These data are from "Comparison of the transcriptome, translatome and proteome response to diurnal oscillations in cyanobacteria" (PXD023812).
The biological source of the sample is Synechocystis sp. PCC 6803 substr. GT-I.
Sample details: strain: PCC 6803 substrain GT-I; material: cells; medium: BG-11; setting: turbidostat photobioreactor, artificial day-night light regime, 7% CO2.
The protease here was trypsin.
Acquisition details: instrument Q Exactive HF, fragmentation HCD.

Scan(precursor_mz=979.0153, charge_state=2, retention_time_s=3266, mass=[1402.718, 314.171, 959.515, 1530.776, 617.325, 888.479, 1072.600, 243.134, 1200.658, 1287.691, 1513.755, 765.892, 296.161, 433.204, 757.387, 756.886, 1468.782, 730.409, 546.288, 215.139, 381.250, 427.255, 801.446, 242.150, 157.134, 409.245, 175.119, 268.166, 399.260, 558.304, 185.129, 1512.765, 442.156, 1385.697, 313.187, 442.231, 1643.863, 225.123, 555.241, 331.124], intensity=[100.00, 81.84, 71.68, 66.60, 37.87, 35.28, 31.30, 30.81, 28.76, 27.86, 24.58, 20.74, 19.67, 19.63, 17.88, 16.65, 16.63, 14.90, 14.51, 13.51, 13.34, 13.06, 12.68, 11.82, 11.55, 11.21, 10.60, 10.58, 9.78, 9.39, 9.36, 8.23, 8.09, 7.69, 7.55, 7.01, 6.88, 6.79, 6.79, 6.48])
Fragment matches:
  175.12 y1 +R
  433.20 y3 +EE
  546.29 y4 +L
  617.33 y5 +A
  730.41 y6 +I
  801.45 y7 +A
  888.48 y8 +S
  959.52 y9 +A
  1072.60 y10 +I
  1200.66 y11 +Q
  1287.69 y12 +S
  1402.72 y13 +N[+0.9840]
  1530.78 y14 +Q
  765.89 y14²⁺
  1643.86 y15 +I
  243.13 b2 +EL
  314.17 b3 +A
  427.26 b4 +I
  1385.70 y13-NH3
  1512.77 y14-H2O
  1513.76 y14-NH3
  756.89 y14-H2O²⁺
  225.12 b2-H2O
  296.16 b3-H2O
  409.25 b4-H2O
  215.14 a2
  399.26 a4
  157.13 int(LA-CO)
  185.13 int(LA)
  242.15 int(IQ)
  313.19 int(AIQ)
  331.12 int(QN[+0.9840]S)
  757.39 y14-H2O²⁺ 13C
Possible identities:
  ELAIQN[+0.9840]SQIASAIALEER	99%
Modified residues: deamidation on N6 | Elemental formula: C83H141N23O31 | Matched intensity: 92% | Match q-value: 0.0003 | Organism: Synechocystis sp. | Residues whose order the peaks leave open: E1-L2